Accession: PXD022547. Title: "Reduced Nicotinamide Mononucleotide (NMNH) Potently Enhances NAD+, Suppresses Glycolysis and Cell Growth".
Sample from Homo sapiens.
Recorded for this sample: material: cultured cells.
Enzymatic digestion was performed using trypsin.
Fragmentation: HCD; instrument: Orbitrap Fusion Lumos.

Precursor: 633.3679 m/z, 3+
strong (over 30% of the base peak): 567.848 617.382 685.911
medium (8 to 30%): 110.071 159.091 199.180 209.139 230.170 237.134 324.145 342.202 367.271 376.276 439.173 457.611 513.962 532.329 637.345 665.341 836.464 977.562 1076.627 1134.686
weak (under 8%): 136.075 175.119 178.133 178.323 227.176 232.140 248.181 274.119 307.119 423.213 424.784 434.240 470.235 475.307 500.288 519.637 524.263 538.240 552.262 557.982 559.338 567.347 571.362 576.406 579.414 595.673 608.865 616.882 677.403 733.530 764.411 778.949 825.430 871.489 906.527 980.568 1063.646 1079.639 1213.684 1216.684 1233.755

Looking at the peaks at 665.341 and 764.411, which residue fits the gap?
Subtraction gives 99.070, which matches the residue mass of valine (V) (99.068).

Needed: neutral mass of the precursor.
From (m/z − 1.00728) × 3 we get 1897.082 Da.

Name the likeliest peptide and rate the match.
ILDWHVANTDK(tmt)K(tmt), very strong, 99%

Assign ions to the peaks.
imm(H) at 110.071 | imm(W) at 159.091 | a2+ at 199.180 | int HV-CO at 209.139 | b2+ at 227.176 | whole tag at 230.170 | int HV at 237.134 | int WH at 324.145 | b3+ at 342.202 | y2++ at 367.271 | y1+ at 376.276 | int WHV at 423.213 | y3++ at 424.784 | int DWH at 439.173 | y4++ at 475.307 | y9+++ at 519.637 | y5++ at 532.329 | int DWHV at 538.240 | y10+++ at 557.982 | y6-NH3++ at 559.338 | y6++ at 567.848 | y11+++ at 595.673 | y7-NH3++ at 608.865 | y7++ at 617.382 | a5+ at 637.345 | b5+ at 665.341 | y8-NH3++ at 677.403 | y8++ at 685.911 | y2+ at 733.530 | b6+ at 764.411 | y9++ at 778.949 | y10++ at 836.464 | y5+ at 1063.646 | y6+ at 1134.686 | y7+ at 1233.755